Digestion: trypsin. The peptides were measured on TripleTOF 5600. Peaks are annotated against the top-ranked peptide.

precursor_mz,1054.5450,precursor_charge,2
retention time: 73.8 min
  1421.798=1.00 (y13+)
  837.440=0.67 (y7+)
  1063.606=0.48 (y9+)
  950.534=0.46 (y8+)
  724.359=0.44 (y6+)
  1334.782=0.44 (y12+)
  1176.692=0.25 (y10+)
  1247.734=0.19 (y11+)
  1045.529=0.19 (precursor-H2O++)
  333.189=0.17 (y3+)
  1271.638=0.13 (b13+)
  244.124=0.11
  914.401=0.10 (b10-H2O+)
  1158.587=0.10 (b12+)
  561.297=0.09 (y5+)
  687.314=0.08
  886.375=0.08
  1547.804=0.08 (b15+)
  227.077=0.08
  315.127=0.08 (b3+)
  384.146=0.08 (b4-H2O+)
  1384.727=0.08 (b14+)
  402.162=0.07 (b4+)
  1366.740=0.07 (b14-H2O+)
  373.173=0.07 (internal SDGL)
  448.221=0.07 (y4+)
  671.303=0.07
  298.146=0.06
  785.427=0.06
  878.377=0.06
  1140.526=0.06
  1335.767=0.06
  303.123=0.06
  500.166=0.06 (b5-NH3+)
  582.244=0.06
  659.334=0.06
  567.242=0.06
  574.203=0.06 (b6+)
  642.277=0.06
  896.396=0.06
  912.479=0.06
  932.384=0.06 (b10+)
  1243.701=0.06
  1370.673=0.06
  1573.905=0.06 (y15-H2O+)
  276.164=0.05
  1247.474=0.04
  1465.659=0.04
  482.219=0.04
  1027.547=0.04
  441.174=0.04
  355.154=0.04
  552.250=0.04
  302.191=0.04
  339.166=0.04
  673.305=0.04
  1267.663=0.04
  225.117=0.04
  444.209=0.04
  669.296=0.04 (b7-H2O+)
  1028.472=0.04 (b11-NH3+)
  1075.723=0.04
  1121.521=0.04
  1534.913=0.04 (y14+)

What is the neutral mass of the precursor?
Result 2107.075 Da; calc: (m/z − 1.00728) × 2.

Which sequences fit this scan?
DQASDGLSSALLILYLDSAR, 99%

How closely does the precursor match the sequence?
theoretical_mz=1054.5471; error=-2.0 ppm.

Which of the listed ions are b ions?
b3, b4, b6, b10, b12, b13, b14 and b15.